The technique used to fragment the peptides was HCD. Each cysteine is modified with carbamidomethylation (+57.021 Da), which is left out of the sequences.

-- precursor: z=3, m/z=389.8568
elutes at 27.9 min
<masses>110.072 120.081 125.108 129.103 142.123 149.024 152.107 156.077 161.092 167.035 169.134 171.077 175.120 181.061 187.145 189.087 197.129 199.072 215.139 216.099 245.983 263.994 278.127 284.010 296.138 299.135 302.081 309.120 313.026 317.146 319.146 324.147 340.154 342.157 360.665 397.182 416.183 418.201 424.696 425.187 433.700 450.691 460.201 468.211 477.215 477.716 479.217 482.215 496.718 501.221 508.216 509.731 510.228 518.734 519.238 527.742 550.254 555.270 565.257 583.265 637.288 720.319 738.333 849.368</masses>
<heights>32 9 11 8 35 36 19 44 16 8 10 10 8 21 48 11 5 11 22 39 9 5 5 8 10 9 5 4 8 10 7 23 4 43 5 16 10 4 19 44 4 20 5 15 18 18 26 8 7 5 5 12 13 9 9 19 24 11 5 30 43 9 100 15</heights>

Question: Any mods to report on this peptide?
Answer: No.

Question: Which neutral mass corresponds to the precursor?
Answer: Using (m/z − 1.00728) × 3, the mass is 1166.549 Da.

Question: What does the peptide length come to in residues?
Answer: It has 10 residues.

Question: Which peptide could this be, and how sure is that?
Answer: LTSQTSAHWH, 0.99

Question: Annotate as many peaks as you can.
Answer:
- imm H, 110.072
- y1, 156.077
- int(TS-CO), 161.092
- int(TS-H2O), 171.077
- a2, 187.145
- int(TS), 189.087
- b2-H2O, 197.129
- b2, 215.139
- int(SQ), 216.099
- int(SAH-H2O), 278.127
- int(SAH), 296.138
- int(TSQ-H2O), 299.135
- int(TSQ), 317.146
- y5++, 319.146
- y2-H2O, 324.147
- y2, 342.157
- y6-H2O++, 360.665
- int(TSAH), 397.182
- y7-H2O++, 424.696
- y7-NH3++, 425.187
- y7++, 433.700
- y8-H2O++, 468.211
- y8++, 477.215
- y8++ isotope, 477.716
- y3, 479.217
- int(SAHW), 482.215
- y9-H2O++, 518.734
- y9-H2O++ isotope, 519.238
- y9++, 527.742
- y4, 550.254
- y5, 637.288
- y6-H2O, 720.319
- y6, 738.333
- y7-NH3, 849.368